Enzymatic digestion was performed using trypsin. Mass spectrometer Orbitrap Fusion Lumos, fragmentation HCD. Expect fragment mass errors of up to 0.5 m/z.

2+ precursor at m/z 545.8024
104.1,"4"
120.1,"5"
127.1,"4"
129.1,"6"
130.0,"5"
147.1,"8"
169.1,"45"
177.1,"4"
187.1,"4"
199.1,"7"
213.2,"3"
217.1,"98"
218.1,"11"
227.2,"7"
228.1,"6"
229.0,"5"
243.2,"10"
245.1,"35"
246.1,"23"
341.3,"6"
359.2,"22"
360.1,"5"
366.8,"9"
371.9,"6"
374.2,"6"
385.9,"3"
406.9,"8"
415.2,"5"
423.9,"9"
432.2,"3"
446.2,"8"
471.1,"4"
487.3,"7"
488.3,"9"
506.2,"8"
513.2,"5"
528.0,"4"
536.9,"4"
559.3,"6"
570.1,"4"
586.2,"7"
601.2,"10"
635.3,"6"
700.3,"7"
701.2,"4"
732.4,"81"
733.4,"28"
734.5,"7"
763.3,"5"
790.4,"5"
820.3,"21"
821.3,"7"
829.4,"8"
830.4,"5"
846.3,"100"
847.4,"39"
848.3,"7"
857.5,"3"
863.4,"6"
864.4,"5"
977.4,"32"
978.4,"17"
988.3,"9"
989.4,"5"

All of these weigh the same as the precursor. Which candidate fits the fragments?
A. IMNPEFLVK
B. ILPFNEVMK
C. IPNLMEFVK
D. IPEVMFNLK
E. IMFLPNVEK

A

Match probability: 99%
Ions assigned: 104.1 [imm(M)]; 120.1 [imm(F)]; 129.1 [y1-H2O]; 147.1 [y1]; 217.1 [a2]; 245.1 [b2]; 359.2 [y3 or b3]; 366.8 [y6(2+)]; 423.9 [y7(2+)]; 488.3 [y4-H2O]; 506.2 [y4]; 635.3 [y5]; 732.4 [y6]; 733.4 [y6 13C]; 829.4 [y7-NH3]; 830.4 [y7-NH3 13C]; 846.3 [y7]; 847.4 [y7 13C]; 977.4 [y8]; 978.4 [y8 13C]